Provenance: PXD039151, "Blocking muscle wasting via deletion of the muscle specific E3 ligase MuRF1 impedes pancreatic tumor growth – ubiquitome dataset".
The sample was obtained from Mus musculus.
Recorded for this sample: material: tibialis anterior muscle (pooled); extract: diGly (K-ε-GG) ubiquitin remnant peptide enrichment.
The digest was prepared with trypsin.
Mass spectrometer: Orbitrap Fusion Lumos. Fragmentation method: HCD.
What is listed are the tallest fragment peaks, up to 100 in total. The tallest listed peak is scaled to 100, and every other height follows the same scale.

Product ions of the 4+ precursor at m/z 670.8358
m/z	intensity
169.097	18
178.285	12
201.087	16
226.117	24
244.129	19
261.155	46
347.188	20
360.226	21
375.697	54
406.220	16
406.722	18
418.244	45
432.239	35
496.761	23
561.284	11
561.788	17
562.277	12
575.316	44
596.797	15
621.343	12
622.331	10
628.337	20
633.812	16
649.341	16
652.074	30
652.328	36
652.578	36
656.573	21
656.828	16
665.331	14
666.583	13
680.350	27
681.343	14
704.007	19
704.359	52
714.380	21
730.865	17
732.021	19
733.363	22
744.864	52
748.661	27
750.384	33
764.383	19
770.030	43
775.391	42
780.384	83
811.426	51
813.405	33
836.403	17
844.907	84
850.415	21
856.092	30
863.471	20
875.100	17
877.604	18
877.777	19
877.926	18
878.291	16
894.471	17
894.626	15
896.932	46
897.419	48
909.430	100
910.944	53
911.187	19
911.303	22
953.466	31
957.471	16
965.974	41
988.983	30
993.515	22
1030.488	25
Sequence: K[GG]IQHELEEAEERADIAESQVNK (about even, 50%); K[GG]LQHELEEAEERADIAESQVNK (about even, 50%)
Annotated peaks (best match): 201.087 -> int. EA, 244.129 -> y(2)-NH3, 261.155 -> y(2), 360.226 -> y(3), 375.697 -> b(5)++, 432.239 -> b(6)++, 496.761 -> b(7)++, 561.284 -> b(8)++, 575.316 -> y(5), 596.797 -> b(9)++, 621.343 -> b(4), 652.328 -> b(10)-H2O++, 666.583 -> p-NH3++++, 680.350 -> y(12)++, 704.359 -> y(6), 733.363 -> b(5)-NH3, 744.864 -> y(13)++, 750.384 -> b(5), 775.391 -> y(7), 780.384 -> y(14)++, 813.405 -> y(21)+++, 836.403 -> y(15)-NH3++, 844.907 -> y(15)++, 863.471 -> b(6), 896.932 -> b(14)++, 909.430 -> y(16)++, 953.466 -> b(15)++, 957.471 -> y(17)-NH3++, 965.974 -> y(17)++, 988.983 -> b(16)++, 1030.488 -> y(18)++